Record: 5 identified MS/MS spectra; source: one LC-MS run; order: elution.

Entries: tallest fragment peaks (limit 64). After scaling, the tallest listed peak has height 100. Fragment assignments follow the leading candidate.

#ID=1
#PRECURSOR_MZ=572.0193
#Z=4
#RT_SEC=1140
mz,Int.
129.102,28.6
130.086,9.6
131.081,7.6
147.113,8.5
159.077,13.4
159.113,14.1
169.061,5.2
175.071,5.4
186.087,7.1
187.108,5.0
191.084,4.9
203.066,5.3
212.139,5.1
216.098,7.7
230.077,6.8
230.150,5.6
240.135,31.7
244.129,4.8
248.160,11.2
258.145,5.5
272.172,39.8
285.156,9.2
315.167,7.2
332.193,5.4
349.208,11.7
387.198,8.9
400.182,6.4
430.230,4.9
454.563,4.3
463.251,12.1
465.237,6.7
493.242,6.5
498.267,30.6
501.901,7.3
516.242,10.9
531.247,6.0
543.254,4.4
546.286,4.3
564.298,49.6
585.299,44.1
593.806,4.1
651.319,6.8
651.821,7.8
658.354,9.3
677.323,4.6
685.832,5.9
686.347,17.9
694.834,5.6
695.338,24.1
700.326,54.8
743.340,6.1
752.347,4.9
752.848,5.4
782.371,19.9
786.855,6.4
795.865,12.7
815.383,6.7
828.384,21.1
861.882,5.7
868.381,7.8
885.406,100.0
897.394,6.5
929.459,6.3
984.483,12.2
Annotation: 885.406: y16 2+, 564.298: y5, 129.102: y1-H2O, 695.338: y6, 782.371: y7, 686.347: b6, 795.865: b14 2+, 463.251: y4, 349.208: y3, 248.160: y2, 516.242: b4, 130.086: y1-NH3, 658.354: a6, 387.198: b3, 147.113: y1, 651.821: b11 2+ 13C, 216.098: int TN, 501.901: b13 3+, 651.319: b11 2+, 465.237: b8 2+, 897.394: y8, 786.855: b14-H2O 2+, 929.459: b8, 743.340: b13-H2O 2+, 685.832: b12-H2O 2+, 694.834: b12 2+, 230.150: y2-H2O, 175.071: int DS-CO, 752.848: b13 2+ 13C, 203.066: int DS, 752.347: b13 2+, 244.129: int KD, 677.323: y6-H2O, 546.286: y5-H2O, 593.806: b10 2+
Proposed sequence: RTEEGLKDKEDSDSMTNTTK
Estimated confidence: near certain
Molecular formula: C90H153N27O40S | Precursor mass error: -0.3 ppm | Order not fixed by the main ion series: R1-E3, G5-L6, K7-D8, K9-E10
Probably co-isolated: ASVGQDSPEPR (2+, m/z 571.77): 159.077: b2, 258.145: b3, 272.172: y2, 315.167: b4, 498.267: y4, 585.299: y5, 700.326: y6, 828.384: y7

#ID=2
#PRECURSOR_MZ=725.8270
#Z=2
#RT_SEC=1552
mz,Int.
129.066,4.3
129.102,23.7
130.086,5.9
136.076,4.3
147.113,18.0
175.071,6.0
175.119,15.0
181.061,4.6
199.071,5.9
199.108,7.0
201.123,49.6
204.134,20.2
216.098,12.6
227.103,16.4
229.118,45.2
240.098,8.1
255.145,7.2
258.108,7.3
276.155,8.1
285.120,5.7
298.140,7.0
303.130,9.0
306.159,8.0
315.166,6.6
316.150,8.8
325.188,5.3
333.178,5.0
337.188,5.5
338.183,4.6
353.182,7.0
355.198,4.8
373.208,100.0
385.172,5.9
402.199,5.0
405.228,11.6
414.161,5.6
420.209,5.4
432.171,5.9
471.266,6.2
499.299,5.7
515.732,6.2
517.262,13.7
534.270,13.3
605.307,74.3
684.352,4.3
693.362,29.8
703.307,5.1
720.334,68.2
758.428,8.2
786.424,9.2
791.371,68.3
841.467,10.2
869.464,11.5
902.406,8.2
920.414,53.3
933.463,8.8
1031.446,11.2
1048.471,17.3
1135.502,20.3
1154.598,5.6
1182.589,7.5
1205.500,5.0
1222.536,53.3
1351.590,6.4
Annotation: 605.307: y5, 791.371: y7, 720.334: y6, 920.414: y8, 1222.536: y11, 201.123: a2, 229.118: b2, 1135.502: y10, 1048.471: y9, 175.119: y1, 534.270: y4, 216.098: int SQ, 405.228: y3, 1031.446: y9-NH3, 303.130: int SSQ, 316.150: b3, 902.406: y8-H2O, 240.098: int QE-H2O, 306.159: y2, 258.108: int QE, 298.140: b3-H2O, 1351.590: y12, 515.732: y9-H2O 2+, 175.071: int SS, 385.172: b4-H2O, 432.171: int ESSQ, 285.120: int SSQ-H2O, 703.307: y6-NH3, 1205.500: y11-NH3
Proposed sequence: VESSQEAN(deam)AEVMR
Estimated confidence: near certain
Molecular formula: C57H95N17O25S | Precursor mass error: -0.8 ppm | Order not fixed by the main ion series: none

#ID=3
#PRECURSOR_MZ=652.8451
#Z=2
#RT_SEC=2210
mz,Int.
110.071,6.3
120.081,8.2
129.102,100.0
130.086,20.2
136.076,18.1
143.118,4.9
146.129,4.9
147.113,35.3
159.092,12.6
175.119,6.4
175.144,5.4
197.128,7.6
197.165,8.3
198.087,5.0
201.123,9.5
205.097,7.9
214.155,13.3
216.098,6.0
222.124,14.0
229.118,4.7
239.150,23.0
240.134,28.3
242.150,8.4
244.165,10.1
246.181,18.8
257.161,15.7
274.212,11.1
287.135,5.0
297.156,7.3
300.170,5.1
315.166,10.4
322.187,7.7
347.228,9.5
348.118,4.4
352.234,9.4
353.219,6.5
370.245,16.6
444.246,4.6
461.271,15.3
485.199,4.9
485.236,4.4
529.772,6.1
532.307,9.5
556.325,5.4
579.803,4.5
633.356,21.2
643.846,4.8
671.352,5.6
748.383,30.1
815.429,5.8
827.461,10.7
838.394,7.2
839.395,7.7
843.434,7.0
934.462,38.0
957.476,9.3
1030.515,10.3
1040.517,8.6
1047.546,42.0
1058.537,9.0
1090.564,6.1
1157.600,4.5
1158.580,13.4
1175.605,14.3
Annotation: 129.102: y1-H2O, 1047.546: y9, 934.462: y8, 147.113: y1, 748.383: y7, 240.134: b2-NH3, 239.150: b2-H2O, 633.356: y6, 130.086: y1-NH3, 246.181: y2, 370.245: b3, 257.161: b2, 461.271: y4, 1175.605: y10, 1158.580: y10-NH3, 214.155: int QL-CO, 159.092: imm(W), 315.166: int NTV, 1030.515: y9-NH3, 532.307: y5, 201.123: int TV, 347.228: y3, 352.234: b3-H2O, 957.476: b8, 1040.517: b9-H2O, 242.150: int QL, 297.156: int NTV-H2O, 843.434: b7, 353.219: b3-NH3, 529.772: b9 2+, 216.098: int NT, 671.352: b5, 556.325: b4, 300.170: int LW, 287.135: int TAN, 198.087: int NT-H2O, 643.846: prec-NH3 2+, 444.246: y4-NH3, 1157.600: b10
Proposed sequence: KQLWDTANTVK picked at isotope +1
Estimated confidence: very likely
Molecular formula: C58H94N16O18 | Order not fixed by the main ion series: none

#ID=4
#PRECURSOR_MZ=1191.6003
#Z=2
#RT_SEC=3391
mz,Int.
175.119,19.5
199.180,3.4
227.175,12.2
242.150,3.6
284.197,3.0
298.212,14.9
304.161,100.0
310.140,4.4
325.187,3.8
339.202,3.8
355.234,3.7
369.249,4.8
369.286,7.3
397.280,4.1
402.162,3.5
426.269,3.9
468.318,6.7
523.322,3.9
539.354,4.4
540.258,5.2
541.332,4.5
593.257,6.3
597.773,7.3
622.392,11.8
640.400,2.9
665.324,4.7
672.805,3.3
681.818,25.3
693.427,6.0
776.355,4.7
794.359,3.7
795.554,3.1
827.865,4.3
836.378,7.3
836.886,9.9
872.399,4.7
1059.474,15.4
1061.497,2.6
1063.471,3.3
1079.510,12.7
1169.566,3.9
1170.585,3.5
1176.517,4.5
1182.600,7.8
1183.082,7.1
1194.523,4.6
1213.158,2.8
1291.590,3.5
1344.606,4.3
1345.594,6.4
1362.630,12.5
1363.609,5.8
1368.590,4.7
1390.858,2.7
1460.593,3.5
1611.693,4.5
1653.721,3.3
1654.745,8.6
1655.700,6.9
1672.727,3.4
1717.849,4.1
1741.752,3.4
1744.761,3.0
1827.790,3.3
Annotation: 304.161: y2, 681.818: y11 2+, 175.119: y1, 298.212: b3, 1079.510: y8, 1362.630: y11, 227.175: b2, 622.392: b7-H2O, 836.886: y14 2+ 13C, 1654.745: y14-NH3, 1182.600: prec-H2O 2+, 369.286: a4, 836.378: y14 2+, 1183.082: prec-NH3 2+, 468.318: b5, 1345.594: y11-NH3, 593.257: int PPDAPN(deam), 693.427: b8-H2O, 665.324: y5, 776.355: y6-H2O, 1176.517: y9-H2O, 310.140: int PPD, 539.354: b6, 1344.606: y11-H2O, 827.865: y14-NH3 2+, 397.280: b4, 355.234: int LAVA, 794.359: y6, 242.150: int AVA, 402.162: y3-NH3, 1291.590: y10, 199.180: a2, 672.805: y11-H2O 2+, 284.197: int LAV, 640.400: b7, 1061.497: y8-H2O
Proposed sequence: LLAVAATAPPDAPN(deam)REEVFDER
Estimated confidence: near certain
Molecular formula: C104H164N28O36 | Precursor mass error: -0.1 ppm | Order not fixed by the main ion series: P9-D11, P13-N14, R15-E16, V18-D20

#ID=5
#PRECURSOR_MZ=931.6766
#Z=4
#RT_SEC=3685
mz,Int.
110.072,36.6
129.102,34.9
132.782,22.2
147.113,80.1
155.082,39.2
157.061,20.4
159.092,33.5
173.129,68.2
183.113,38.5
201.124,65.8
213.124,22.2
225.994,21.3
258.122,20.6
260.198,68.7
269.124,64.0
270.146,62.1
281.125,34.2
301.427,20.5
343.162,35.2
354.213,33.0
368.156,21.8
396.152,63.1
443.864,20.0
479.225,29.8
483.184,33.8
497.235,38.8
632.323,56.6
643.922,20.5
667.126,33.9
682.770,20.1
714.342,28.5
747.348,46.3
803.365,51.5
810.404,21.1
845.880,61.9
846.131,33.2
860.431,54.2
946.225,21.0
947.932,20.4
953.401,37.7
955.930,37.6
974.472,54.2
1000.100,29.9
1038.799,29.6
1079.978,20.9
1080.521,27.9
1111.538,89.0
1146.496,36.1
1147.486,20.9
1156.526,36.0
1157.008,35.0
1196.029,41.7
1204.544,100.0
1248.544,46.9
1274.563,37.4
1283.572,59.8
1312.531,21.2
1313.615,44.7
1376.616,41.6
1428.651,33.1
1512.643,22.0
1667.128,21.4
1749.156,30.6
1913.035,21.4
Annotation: 1204.544: y21 2+, 1111.538: y9, 147.113: y1, 260.198: y2, 173.129: a2, 201.124: b2, 269.124: int PGN, 270.146: b3-H2O, 1283.572: y23 2+, 632.323: y5, 860.431: y7, 974.472: y8, 803.365: y21 3+, 747.348: y6, 1313.615: y11, 1196.029: y21-NH3 2+, 1376.616: y24 2+, 155.082: int GP, 497.235: int PGNLD, 183.113: b2-H2O, 1274.563: y23-H2O 2+, 110.072: imm(H), 343.162: int NLD, 129.102: y1-H2O, 159.092: imm(W), 1000.100: y26 3+, 479.225: y8-NH3 2+, 714.342: y12 2+, 1147.486: y20-NH3 2+, 258.122: int WA
Proposed sequence: ISSGPGNLDMWASPHTDNSSEINTTHNLDENELK
Estimated confidence: very likely
Molecular formula: C155H239N45O60S | Precursor mass error: +0.5 ppm | Order not fixed by the main ion series: I1-S2, S3-L8, D9-M10, A12-S13, P14-I22, E30-E32

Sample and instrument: Sample source (organism): Homo sapiens. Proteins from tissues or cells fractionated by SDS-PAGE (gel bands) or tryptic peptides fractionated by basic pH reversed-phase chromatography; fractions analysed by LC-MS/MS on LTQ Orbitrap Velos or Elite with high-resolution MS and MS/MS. The sample: clinical group: histologically normal; time: adult; material: urinary bladder; extract: basic reversed-phase peptide fractionation; method: basic reversed-phase fractionation, LTQ Orbitrap Elite; fraction: 09. Cleaved with trypsin. Fragmentation used: HCD.